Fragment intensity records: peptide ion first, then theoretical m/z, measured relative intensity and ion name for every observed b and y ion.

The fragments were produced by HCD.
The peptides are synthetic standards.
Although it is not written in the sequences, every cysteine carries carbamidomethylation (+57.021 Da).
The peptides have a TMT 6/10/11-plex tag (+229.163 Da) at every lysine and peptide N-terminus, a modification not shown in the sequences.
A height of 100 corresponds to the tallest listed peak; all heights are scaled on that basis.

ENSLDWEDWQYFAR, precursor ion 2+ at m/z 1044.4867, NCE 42
175.119 100 y1
246.156 21 y2
359.213 84 b1
473.256 53 b2
556.288 19 y4
560.288 47 b3
673.372 19 b4
684.346 8 y5
788.399 91 b5
870.426 78 y6
985.453 10 y7
1103.521 6 b7
1218.548 27 b8
1300.575 18 y9
1404.627 2 b9
1415.601 2 y10

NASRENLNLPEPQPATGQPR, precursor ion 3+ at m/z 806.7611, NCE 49
175.119 79 y1
229.130 10 y4^2
272.172 79 y2
315.172 10 y6^2
329.695 25 b4^2
344.213 96 b1
394.217 23 b5^2
415.250 96 b2
451.238 52 b6^2
457.252 29 y4
502.282 71 b3
507.780 10 b7^2
558.299 17 y5
564.802 87 b8^2
621.344 8 b9^2
629.337 29 y6
658.383 15 b4
726.389 100 y7
734.391 10 b11^2
787.426 12 b5
854.448 13 y8
901.469 17 b6
951.501 56 y9
1014.553 10 b7
1128.596 37 b8
1177.596 12 y11

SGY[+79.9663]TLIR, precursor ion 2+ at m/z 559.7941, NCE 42
175.119 100 y1
288.203 16 y2
317.202 10 b1
374.224 10 b2
401.287 5 y3
502.335 3 y4
617.253 14 b3
718.301 24 b4
802.386 4 y6
831.385 13 b5

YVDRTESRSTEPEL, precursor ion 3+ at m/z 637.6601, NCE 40
132.102 31 y1
261.145 10 y2
358.197 69 y3
382.219 36 b4^2
393.234 40 b1
432.742 4 b5^2
492.302 29 b2
497.264 34 b6^2
540.780 12 b7^2
574.775 2 y10^2
588.288 7 y5
607.329 100 b3
618.830 6 b8^2
652.826 43 y11^2
710.339 5 y12^2
759.873 25 y13^2
777.391 11 b11^2
918.453 14 y8
1047.495 7 y9
1148.543 12 y10

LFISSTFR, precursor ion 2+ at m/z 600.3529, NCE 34
175.119 97 y1
322.187 11 y2
343.254 90 b1
423.235 5 y3
490.323 57 b2
510.267 9 y4
597.299 28 y5
603.407 48 b3
690.439 33 b4
710.383 33 y6
777.471 29 b5
857.452 100 y7
878.518 49 b6
1025.587 24 b7

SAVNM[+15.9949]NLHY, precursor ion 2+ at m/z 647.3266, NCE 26
317.202 4 b1
319.140 96 y2
388.239 5 b2
432.224 18 y3
487.308 17 b3
546.267 3 y4
556.790 100 b8^2
601.351 19 b4
693.302 2 y5
748.386 12 b5
807.345 4 y6
862.429 47 b6
975.513 99 b7

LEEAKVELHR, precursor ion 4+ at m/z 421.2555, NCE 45
156.593 8 y2^2
175.119 79 y1
213.135 2 y3^2
312.178 24 y2
343.254 67 b1
425.262 30 y3
472.297 100 b2
505.819 4 y6^2
515.321 23 b5^2
554.305 24 y4
601.339 71 b3
653.373 7 y5
672.377 11 b4

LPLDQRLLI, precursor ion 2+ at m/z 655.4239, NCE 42
132.102 2 y1
245.186 6 y2
343.254 91 b1
440.307 5 b2
476.793 17 b6^2
514.371 7 y4
533.335 3 b7^2
553.391 21 b3
589.877 1 b8^2
642.430 100 y5
668.418 53 b4
757.457 5 y6
796.477 4 b5
870.541 3 y7
967.594 41 y8

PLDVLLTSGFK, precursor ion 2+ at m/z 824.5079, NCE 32
327.223 1 b1
376.276 28 y1
440.307 20 b2
523.344 8 y2
555.334 100 b3
580.366 18 y3
654.402 28 b4
667.398 21 y4
767.486 26 b5
768.445 32 y5
880.570 18 b6
881.529 22 y6
981.618 6 b7
994.613 16 y7
1068.650 2 b8
1093.682 24 y8
1125.672 2 b9
1208.709 6 y9
1272.740 3 b10
1321.793 2 y10

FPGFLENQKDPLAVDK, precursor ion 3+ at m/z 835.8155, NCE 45
376.276 100 y1
377.239 73 b1
474.291 7 b2
491.303 26 y2
531.313 14 b3
590.371 19 y3
661.408 21 y4
678.381 17 b4
774.492 4 y5
791.465 6 b5
817.951 4 b10^2
871.545 31 y6
920.508 4 b6
986.572 3 y7
1034.551 2 b7
1162.609 2 b8

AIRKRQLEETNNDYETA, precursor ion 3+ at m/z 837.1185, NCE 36
191.103 36 y2
727.472 8 b8^2
791.993 10 b9^2
899.539 12 b11^2
956.560 12 b12^2
1014.074 100 b13^2
1095.605 10 b14^2
1160.126 20 b15^2